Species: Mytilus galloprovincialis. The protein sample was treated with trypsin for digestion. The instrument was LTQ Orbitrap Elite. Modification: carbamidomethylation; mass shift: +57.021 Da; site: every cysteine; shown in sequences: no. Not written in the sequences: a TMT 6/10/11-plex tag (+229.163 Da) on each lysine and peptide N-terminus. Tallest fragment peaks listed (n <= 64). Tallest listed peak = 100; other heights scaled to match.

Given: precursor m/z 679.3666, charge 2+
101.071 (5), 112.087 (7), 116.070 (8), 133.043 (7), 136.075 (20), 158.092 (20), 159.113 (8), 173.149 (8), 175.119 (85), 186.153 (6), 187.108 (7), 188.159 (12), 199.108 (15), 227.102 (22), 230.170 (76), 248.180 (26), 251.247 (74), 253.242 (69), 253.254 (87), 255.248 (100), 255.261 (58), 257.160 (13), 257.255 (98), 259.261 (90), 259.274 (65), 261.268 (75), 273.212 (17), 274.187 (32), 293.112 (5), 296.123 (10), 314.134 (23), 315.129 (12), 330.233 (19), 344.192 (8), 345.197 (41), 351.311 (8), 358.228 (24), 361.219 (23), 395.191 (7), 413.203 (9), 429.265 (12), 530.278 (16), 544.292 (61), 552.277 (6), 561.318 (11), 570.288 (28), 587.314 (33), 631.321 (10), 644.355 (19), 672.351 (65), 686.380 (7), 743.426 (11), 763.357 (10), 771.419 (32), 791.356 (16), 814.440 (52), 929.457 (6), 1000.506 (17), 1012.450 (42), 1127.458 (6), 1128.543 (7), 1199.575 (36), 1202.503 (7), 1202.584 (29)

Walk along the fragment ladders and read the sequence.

The precursor sits at m/z 679.3666 with charge 2+, so the neutral mass is 1356.719 Da.

For the y series, read from the C-terminus and start from water plus a proton (19.018):
y1 175.119: +156.101 = R
y2 274.187: +99.068 = V
y3 361.219: +87.032 = S
y5 587.314: +226.095 = a gap (could be E + P, in either order)
y6 686.380: +99.066 = V
y7 814.440: +128.060 = Q
y 1000.506: +186.066 = a gap (could be W, or A + D, or E + G, in either order)
Step from the final y ion to the whole peptide (MH+): 357.22 = Q with the terminal +229.16

b series, reading in from the N-terminus, initial value a proton (1.007):
b1 358.228: +357.221 = Q with the terminal +229.16
b2 429.265: +71.037 = A
b3 544.292: +115.027 = D
b4 672.351: +128.059 = Q
b5 771.419: +99.068 = V

Result: QADQV[226.095]SVR, incomplete where a mass is shown.

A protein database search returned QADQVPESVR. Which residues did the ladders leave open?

Gap 226.095 -> PE (226.095)
The whole peptide comes to 1356.720 Da, against 1356.719 measured.

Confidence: 99%
Matched peaks: {"imm. Q": 101.071, "imm. R-NH3": 112.087, "y1-NH3": 158.092, "y1": 175.119, "intact tag": 230.170, "y2-NH3": 257.160, "y2": 274.187, "internal-PES-H2O": 296.123, "internal-PES": 314.134, "internal-ADQ": 315.129, "a1": 330.233, "y3-NH3": 344.192, "b1": 358.228, "y3": 361.219, "internal-VPES": 413.203, "b2": 429.265, "b3": 544.292, "y5-NH3": 570.288, "y5": 587.314, "a4": 644.355, "b4": 672.351, "y6": 686.380, "a5": 743.426, "b5": 771.419, "y7": 814.440, "y9": 1000.506}